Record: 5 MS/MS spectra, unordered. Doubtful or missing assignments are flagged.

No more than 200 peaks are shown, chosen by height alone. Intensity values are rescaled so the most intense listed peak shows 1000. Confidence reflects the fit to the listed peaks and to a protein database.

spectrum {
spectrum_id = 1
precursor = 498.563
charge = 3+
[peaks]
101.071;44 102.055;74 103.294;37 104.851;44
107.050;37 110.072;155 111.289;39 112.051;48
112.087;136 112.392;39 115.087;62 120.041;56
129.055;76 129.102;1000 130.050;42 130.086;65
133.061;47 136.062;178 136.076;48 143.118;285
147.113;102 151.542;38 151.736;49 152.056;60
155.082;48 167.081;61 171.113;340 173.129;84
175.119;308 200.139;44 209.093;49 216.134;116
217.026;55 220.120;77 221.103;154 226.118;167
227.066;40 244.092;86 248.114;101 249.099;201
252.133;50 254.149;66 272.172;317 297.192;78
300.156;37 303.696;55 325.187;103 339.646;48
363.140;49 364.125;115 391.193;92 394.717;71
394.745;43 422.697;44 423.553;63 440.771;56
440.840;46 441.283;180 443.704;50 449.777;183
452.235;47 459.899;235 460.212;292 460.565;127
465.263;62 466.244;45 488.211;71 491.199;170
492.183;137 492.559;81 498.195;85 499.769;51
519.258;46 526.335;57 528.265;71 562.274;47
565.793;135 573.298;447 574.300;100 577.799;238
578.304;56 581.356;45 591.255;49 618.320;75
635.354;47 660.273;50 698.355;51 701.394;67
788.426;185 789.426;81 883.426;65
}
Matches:
1. QHDQVSKIS(+79.97)SER (0.95)
Elemental formula: C57H97N20O25P
Matched intensity: 33%
Bonds covered: 3 of 11
Protein match: Ankycorbin (RAI14, Q9P0K7)
Position in protein: 255-266
Species: Homo sapiens
Order not fixed by the main ion series: Q1-V5, S6-S9, S10-E11
Fragment ions:
* 101.071 = a1
* 102.055 = Imm-E
* 110.072 = Imm-H
* 112.087 = Imm-R-NH3
* 175.119 = y1
* 248.114 = b2-H2O
* 249.099 = b2-NH3
* 339.646 = b6-NH3++
* 363.140 = b3-H2O
* 364.125 = b3-NH3
* 391.193 = y3
* 394.717 = y7-H3PO4++
* 443.704 = y7++
* 460.212 = y4-H3PO4
* 491.199 = b4-H2O
* 492.183 = b4-NH3
* 492.559 = precursor-H2O+++
* 565.793 = y10-H3PO4++
* 573.298 = y5-H3PO4
* 574.300 = y5-H3PO4 13C
* 591.255 = b5-NH3
* 660.273 = b11++
* 701.394 = y6-H3PO4
* 788.426 = y7-H3PO4
* 789.426 = y7-H3PO4 13C

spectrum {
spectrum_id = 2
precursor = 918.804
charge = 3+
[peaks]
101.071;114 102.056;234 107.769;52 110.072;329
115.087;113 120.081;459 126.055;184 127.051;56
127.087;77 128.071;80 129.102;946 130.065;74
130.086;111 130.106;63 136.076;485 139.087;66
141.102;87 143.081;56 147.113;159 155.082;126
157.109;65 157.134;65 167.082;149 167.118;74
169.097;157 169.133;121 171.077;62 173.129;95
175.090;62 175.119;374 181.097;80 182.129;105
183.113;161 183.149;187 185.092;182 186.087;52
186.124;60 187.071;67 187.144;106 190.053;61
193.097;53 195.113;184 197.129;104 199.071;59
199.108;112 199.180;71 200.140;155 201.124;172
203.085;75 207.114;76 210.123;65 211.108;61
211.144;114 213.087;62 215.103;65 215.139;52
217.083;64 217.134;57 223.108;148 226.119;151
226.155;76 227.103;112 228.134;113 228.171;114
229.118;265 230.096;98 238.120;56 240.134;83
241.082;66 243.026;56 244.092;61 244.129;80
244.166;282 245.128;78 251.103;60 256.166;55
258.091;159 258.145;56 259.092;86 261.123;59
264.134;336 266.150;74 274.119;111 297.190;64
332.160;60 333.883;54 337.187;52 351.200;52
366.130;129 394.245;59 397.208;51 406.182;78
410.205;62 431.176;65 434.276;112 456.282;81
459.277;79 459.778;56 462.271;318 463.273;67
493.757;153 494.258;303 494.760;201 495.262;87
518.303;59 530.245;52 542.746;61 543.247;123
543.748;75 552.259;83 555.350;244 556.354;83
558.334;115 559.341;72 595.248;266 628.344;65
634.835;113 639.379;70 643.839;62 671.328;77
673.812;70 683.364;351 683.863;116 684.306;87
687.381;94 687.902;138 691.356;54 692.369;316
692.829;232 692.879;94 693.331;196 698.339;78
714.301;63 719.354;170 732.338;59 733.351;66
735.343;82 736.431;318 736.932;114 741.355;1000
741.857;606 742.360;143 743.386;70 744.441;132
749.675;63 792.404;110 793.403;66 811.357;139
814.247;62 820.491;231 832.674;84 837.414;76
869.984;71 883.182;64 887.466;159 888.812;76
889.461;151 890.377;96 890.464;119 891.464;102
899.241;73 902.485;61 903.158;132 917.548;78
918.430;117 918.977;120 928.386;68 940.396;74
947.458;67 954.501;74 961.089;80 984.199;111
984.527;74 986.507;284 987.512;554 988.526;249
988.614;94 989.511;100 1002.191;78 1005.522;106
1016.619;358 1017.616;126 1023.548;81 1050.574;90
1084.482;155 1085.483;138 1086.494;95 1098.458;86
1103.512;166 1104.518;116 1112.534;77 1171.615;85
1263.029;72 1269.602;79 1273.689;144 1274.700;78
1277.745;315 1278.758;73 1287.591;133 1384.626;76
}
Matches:
1. VEVKVPPAPVPC(+57.02)PPPSPGPSAVPSS(+79.97)PK (0.65)
2. VEVKVPPAPVPC(+57.02)PPPSPGPSAVPS(+79.97)SPK (0.25)
The peaks do not settle the modification site.
Protein match: BAG family molecular chaperone regulator 3 (BAG3, O95817)
Position in protein: 362-388
Species: Homo sapiens
Fragment ions under the best match:
* 102.056 = Imm-E
* 129.102 = y1-H2O
* 130.086 = y1-NH3
* 130.106 = y1-H2O 13C
* 147.113 = y1
* 201.124 = a2
* 211.108 = b2-H2O
* 226.155 = y2-H2O
* 229.118 = b2
* 240.134 = internal SAV-H2O
* 244.166 = y2
* 258.145 = internal SAV
* 266.150 = internal PPA
* 410.205 = internal PGPSA
* 456.282 = b4
* 459.277 = b9++
* 459.778 = b9++ 13C
* 462.271 = internal PPAPV
* 463.273 = internal PPAPV 13C
* 552.259 = y11++
* 555.350 = b5
* 556.354 = b5 13C
* 595.248 = y5
* 628.344 = b12-H2O++
* 643.839 = y14-H3PO4++
* 692.369 = y15-H3PO4++
* 692.829 = y14++
* 692.879 = y15-H3PO4++ 13C
* 693.331 = y14++ 13C
* 741.355 = y15++
* 741.857 = y15++ 13C
* 742.360 = y15++ 13C2
* 820.491 = b8
* 988.614 = a10
* 1016.619 = b10
* 1017.616 = b10 13C
* 1103.512 = y11
* 1104.518 = y11 13C
* 1273.689 = b12
* 1274.700 = b12 13C
* 1287.591 = y13

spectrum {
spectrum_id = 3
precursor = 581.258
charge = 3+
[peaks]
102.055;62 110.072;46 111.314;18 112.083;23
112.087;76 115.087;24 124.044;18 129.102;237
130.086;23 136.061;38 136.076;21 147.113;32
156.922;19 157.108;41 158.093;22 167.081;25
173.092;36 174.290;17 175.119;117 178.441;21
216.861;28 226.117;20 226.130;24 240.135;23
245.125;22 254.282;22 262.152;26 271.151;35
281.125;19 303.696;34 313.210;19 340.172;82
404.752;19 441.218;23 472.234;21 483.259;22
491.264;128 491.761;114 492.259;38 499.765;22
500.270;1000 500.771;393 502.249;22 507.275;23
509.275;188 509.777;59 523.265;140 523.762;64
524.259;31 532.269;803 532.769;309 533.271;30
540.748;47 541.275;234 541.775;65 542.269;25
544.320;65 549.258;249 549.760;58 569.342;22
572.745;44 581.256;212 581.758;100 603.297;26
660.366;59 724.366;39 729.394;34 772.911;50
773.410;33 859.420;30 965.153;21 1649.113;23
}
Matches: no reliable match

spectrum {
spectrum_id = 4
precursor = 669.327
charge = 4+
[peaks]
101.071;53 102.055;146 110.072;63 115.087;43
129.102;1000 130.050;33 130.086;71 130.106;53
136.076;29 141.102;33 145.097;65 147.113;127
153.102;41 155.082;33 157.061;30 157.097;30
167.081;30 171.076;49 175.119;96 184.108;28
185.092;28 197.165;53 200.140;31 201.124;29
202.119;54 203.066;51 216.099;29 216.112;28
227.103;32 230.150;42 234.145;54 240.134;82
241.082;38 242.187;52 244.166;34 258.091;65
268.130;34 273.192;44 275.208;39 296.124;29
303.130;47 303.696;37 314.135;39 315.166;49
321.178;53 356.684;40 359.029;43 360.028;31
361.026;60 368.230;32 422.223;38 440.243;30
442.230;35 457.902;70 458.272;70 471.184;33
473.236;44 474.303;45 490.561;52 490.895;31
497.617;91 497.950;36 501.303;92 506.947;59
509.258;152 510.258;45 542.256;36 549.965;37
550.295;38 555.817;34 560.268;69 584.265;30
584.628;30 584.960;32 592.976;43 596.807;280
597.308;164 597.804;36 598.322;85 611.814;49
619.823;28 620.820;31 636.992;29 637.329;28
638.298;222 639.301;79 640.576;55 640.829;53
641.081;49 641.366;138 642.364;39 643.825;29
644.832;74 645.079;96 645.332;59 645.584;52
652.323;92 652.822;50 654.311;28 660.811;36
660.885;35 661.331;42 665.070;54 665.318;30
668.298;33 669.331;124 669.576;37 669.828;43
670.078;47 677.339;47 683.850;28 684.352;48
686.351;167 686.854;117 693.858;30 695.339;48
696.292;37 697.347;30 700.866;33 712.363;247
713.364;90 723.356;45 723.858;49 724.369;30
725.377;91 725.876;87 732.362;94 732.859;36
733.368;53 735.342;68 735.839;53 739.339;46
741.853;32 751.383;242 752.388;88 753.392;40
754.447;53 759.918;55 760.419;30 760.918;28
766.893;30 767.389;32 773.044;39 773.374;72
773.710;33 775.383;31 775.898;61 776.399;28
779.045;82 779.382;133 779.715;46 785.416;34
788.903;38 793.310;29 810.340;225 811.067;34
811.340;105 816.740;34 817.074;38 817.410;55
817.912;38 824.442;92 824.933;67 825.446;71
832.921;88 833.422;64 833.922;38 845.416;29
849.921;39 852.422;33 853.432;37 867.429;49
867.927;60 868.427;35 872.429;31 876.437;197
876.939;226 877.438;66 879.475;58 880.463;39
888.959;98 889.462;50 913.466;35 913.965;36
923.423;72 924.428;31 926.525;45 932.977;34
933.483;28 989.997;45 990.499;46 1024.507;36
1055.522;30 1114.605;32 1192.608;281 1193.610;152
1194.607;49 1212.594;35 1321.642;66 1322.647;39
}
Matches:
1. KIGS(+79.97)TENISNTKEPSEKLESTSSK (0.65)
2. KIGST(+79.97)ENISNTKEPSEKLESTSSK (0.30)
The peaks do not settle the modification site.
Protein match: E3 ubiquitin-protein ligase RBBP6 (RBBP6, Q7Z6E9)
Position in protein: 1218-1241
Species: Homo sapiens
Fragment ions under the best match:
* 102.055 = Imm-E
* 129.102 = y1-H2O
* 130.086 = y1-NH3
* 130.106 = y1-H2O 13C
* 141.102 = b3-H2O++
* 147.113 = y1
* 157.097 = internal PS-CO
* 167.081 = internal PS-H2O
* 185.092 = internal PS
* 201.124 = internal IS
* 216.099 = internal NT
* 227.103 = internal EP
* 230.150 = internal TK
* 234.145 = y2
* 242.187 = b2
* 296.124 = internal EPS-H2O
* 303.130 = internal SNT
* 314.135 = internal EPS
* 315.166 = internal NIS
* 321.178 = y3
* 356.684 = b7-H3PO4++
* 368.230 = b4-H3PO4
* 422.223 = y4
* 440.243 = y8++
* 442.230 = internal KEPS
* 473.236 = internal NTKE
* 509.258 = y5
* 510.258 = y5 13C
* 584.628 = y16+++
* 584.960 = y16+++ 13C
* 596.807 = y11++
* 597.308 = y11++ 13C
* 597.804 = y11++ 13C2
* 598.322 = b6-H3PO4
* 638.298 = y6
* 639.301 = y6 13C
* 644.832 = precursor-H3PO4++++
* 645.079 = precursor-H3PO4++++ 13C
* 645.332 = precursor-H3PO4++++ 13C2
* 645.584 = precursor-H3PO4++++ 13C3
* 652.323 = y12-H2O++
* 652.822 = y12-H2O++ 13C
* 661.331 = y12++
* 665.070 = precursor-NH3++++
* 665.318 = precursor-NH3++++ 13C
* 668.298 = a6
* 669.331 = precursor++++
* 669.576 = precursor++++ 13C
* 669.828 = precursor++++ 13C2
* 670.078 = precursor++++ 13C3
* 684.352 = internal PSEKLE
* 696.292 = b6
* 712.363 = b7-H3PO4
* 713.364 = b7-H3PO4 13C
* 725.377 = y13++
* 725.876 = y13++ 13C
* 741.853 = b13++
* 751.383 = y7
* 752.388 = y7 13C
* 753.392 = y7 13C2
* 766.893 = y14-H2O++
* 767.389 = y14-NH3++
* 775.898 = y14++
* 776.399 = y14++ 13C
* 793.310 = b7-NH3
* 810.340 = b7
* 811.340 = b7 13C
* 832.921 = y15++
* 833.422 = y15++ 13C
* 833.922 = y15++ 13C2
* 867.429 = y16-H2O++
* 867.927 = y16-NH3++
* 868.427 = y16-NH3++ 13C
* 876.437 = y16++
* 876.939 = y16++ 13C
* 877.438 = y16++ 13C2
* 879.475 = y8
* 913.466 = b17-H3PO4++
* 913.965 = b17-H3PO4++ 13C
* 923.423 = b8
* 924.428 = b8 13C
* 932.977 = y17++
* 933.483 = y17++ 13C
* 989.997 = y18++
* 990.499 = y18++ 13C
* 1192.608 = y11
* 1193.610 = y11 13C
* 1194.607 = y11 13C2
* 1321.642 = y12
* 1322.647 = y12 13C

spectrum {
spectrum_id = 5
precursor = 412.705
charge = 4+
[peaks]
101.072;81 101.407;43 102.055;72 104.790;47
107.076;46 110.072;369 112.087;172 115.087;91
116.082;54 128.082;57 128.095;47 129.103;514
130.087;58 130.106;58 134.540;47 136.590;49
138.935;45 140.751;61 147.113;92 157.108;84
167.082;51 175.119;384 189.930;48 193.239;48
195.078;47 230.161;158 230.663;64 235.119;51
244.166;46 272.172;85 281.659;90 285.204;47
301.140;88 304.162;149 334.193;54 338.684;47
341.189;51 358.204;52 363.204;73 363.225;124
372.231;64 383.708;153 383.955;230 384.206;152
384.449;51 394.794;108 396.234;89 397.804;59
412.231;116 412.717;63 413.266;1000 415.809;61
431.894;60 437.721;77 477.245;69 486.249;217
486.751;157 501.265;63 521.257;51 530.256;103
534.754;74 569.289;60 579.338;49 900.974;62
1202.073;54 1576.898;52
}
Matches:
1. QKRPS(+79.97)PSRTPEER (0.90)
2. QKRPSPSRT(+79.97)PEER (0.05)
The peaks do not settle the modification site.
Elemental formula: C64H111N24O25P
Matched intensity: 25%
Bonds covered: 5 of 12
Protein match: Nuclear factor related to kappa-B-binding protein (NFRKB, Q6P4R8)
Position in protein: 172-184
Species: Homo sapiens
Order not fixed by the main ion series: Q1-S5, S7-T9, P10-E11
Fragment ions under the best match:
* 101.072 = a1
* 102.055 = Imm-E
* 112.087 = Imm-R-NH3
* 157.108 = y1-H2O
* 175.119 = y1
* 304.162 = y2
* 341.189 = internal PSR
* 396.234 = b3-NH3
* 437.721 = y7++
* 477.245 = y8-H2O++
* 486.249 = y8++
* 486.751 = y8++ 13C
* 530.256 = y4
* 569.289 = y10-H3PO4++
* 579.338 = b5-H3PO4

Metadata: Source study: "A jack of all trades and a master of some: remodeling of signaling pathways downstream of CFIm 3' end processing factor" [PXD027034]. Sample origin: Homo sapiens. Spectra were acquired on Q Exactive HF.